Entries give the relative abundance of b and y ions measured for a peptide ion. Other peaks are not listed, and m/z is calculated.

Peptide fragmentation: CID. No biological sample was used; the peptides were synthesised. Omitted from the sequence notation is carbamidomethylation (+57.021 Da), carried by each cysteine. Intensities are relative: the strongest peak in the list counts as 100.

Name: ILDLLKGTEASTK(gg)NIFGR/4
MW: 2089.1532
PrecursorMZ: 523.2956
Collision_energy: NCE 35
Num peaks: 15
227.175 5 b2
342.202 2 b3
379.209 6 y3
492.293 3 y4
495.615 1 b13+++
545.965 5 y14+++
554.299 2 y9++
571.327 1 b11++
583.660 7 y15+++
606.336 3 y5
621.851 100 b12++
659.697 22 y17+++
697.855 2 y12++
742.920 1 b13++
799.941 1 b14++

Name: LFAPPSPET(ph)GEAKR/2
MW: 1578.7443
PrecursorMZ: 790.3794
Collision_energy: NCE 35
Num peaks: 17
374.251 2 y3
429.250 1 b4
526.302 1 b5
527.732 6 y9++
560.315 7 y5
576.258 50 y10++
613.334 3 b6
624.785 100 y11++
660.303 13 y12++
710.387 1 b7
733.837 2 y13++
741.329 59 y6
839.430 2 b8
967.424 4 y8
1054.456 2 y9
1151.509 2 y10
1248.562 3 y11

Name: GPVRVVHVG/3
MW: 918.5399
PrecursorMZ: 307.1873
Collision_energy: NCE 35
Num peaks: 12
155.081 6 b2
175.108 5 y2
205.629 4 b4++
254.150 1 b3
255.655 2 y5++
333.706 10 y6++
373.227 22 b7++
383.240 100 y7++
411.235 2 y4
422.761 2 b8++
431.767 8 y8++
510.303 2 y5

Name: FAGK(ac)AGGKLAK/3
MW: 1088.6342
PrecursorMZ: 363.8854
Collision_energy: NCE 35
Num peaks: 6
219.113 14 b2
407.761 1 y8++
436.272 100 y9++
472.272 38 b10++
573.372 1 y6
644.409 1 y7

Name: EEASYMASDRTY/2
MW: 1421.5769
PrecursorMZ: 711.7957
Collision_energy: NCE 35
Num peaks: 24
259.092 6 b2
283.129 13 y2
330.130 8 b3
417.162 3 b4
422.187 4 y7++
439.230 26 y3
503.719 6 y8++
547.235 3 y9++
554.257 27 y4
570.735 7 b10++
580.225 7 b5
582.753 6 y10++
621.259 36 b11++
641.289 100 y5
647.274 4 y11++
782.303 11 b7
843.367 90 y7
869.335 3 b8
984.362 4 b9
1006.430 30 y8
1093.462 19 y9
1140.463 18 b10
1164.499 17 y10
1241.510 5 b11

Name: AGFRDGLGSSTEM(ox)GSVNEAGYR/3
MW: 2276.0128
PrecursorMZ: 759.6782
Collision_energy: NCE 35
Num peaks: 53
274.135 3 b5++
276.134 3 b3
298.145 3 y5++
302.646 1 b6++
338.182 10 y2
355.167 3 y6++
359.188 1 b7++
387.698 3 b8++
395.204 25 y3
404.701 15 y7++
431.214 4 b9++
432.235 7 b4
448.217 4 y8++
466.241 36 y4
474.730 8 b10++
476.728 3 y9++
525.254 5 b11++
547.262 10 b5
550.245 16 y10++
589.775 15 b12++
595.283 32 y5
604.284 7 b6
614.767 10 y11++
663.293 40 b13++
665.291 22 y12++
691.804 14 b14++
709.326 100 y6
717.368 47 b7
735.320 22 b15++
752.323 4 y14++
774.389 12 b8
780.833 12 y15++
784.854 23 b16++
808.395 34 y7
837.375 1 y16++
841.876 8 b17++
861.421 26 b9
865.886 8 y17++
895.427 23 y8
906.397 36 b18++
923.400 4 y18++
941.915 33 b19++
948.453 15 b10
952.448 58 y9
970.426 12 b20++
1001.450 10 y19++
1049.501 15 b11
1051.958 21 b21++
1074.984 4 y20++
1099.484 33 y10
1178.544 14 b12
1228.526 7 y11
1325.579 3 b13

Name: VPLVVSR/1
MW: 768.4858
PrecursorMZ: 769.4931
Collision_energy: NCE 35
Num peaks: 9
262.151 6 y2
310.213 85 b3
361.219 6 y3
409.281 100 b4
460.288 12 y4
508.349 59 b5
573.372 22 y5
595.381 16 b6
670.425 9 y6

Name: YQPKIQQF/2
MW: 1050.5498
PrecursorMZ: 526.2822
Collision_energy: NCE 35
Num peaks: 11
166.086 1 y1
292.129 1 b2
379.713 4 b6++
380.721 2 y6++
389.182 2 b3
443.743 6 b7++
444.751 2 y7++
517.277 100 b4
758.420 1 b6
760.435 4 y6
886.478 1 b7

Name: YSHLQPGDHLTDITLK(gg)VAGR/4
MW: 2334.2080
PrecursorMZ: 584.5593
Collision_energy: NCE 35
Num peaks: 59
175.119 3 y1
201.627 2 y4++
215.466 4 y5+++
232.140 17 y2
251.103 4 b2
253.161 2 y6+++
303.178 42 y3
315.156 1 b5++
322.696 34 y5++
324.538 2 y8+++
379.238 48 y6++
388.162 7 b3
392.193 1 b7++
396.563 1 y10+++
402.246 100 y4
417.204 2 b11+++
429.761 12 y7++
434.258 1 y11+++
449.706 2 b8++
455.546 5 b12+++
479.944 7 y12+++
486.303 29 y8++
501.246 14 b4
518.236 29 b9++
526.923 13 b14+++
537.293 5 y14+++
543.817 11 y9++
564.618 17 b15+++
569.644 25 y15+++
574.778 8 b10++
594.341 5 y10++
612.331 5 y16+++
625.302 8 b11++
629.304 15 b5
644.384 58 y5
645.330 34 b16+++
650.025 8 y17+++
650.883 6 y11++
678.353 12 b17+++
682.815 90 b12++
695.711 19 y18+++
702.032 21 b18+++
719.412 5 y12++
721.039 10 b19+++
724.722 4 y19+++
726.357 6 b6
739.357 27 b13++
757.468 16 y6
776.926 4 y13++
783.378 5 b7
789.881 38 b14++
805.436 2 y14++
846.423 36 b15++
853.963 11 y15++
858.516 4 y7
898.405 3 b8
967.492 5 b16++
974.534 1 y17++
1081.055 1 b19++

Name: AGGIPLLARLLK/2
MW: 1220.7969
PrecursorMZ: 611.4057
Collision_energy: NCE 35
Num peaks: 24
186.087 3 b3
260.197 3 y2
299.171 8 b4
373.281 3 y3
413.797 1 y7++
425.269 2 b9++
462.324 75 y8++
481.811 4 b10++
509.308 4 b6
518.866 3 y9++
529.382 4 y4
538.353 2 b11++
547.376 4 y10++
575.887 3 y11++
600.419 11 y5
622.392 2 b7
693.429 1 b8
713.503 9 y6
826.587 5 y7
849.531 4 b9
923.640 100 y8
962.615 7 b10
1075.699 15 b11
1093.746 3 y10